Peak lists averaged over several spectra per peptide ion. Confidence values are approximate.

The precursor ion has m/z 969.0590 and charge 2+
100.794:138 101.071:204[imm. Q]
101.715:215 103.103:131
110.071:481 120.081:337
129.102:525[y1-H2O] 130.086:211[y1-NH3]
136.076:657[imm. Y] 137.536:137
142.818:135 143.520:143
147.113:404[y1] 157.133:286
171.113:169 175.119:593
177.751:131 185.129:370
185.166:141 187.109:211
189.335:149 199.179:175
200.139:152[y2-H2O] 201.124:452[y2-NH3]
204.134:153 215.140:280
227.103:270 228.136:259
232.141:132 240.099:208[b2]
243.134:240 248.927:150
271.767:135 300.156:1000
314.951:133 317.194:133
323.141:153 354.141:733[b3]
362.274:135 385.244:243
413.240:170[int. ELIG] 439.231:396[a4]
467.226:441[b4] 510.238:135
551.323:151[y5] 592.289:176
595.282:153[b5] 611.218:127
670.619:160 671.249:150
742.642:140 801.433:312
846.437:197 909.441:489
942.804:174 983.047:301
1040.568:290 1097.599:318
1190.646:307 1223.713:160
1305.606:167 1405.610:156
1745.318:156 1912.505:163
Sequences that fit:
1) Q(-17.03)QNLQILIPELIGYLAK - 0.90
Molecular formula: C91H149N21O25 | Monoisotopic mass: 1936.1033 Da | Explained intensity: 30% | Bonds covered: 6 of 16 | Taxon: Escherichia coli | Residues whose order the peaks leave open: Q1-Q2, I6-I12, G13-A16

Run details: The sample derives from Escherichia coli. Fragmentation type: HCD.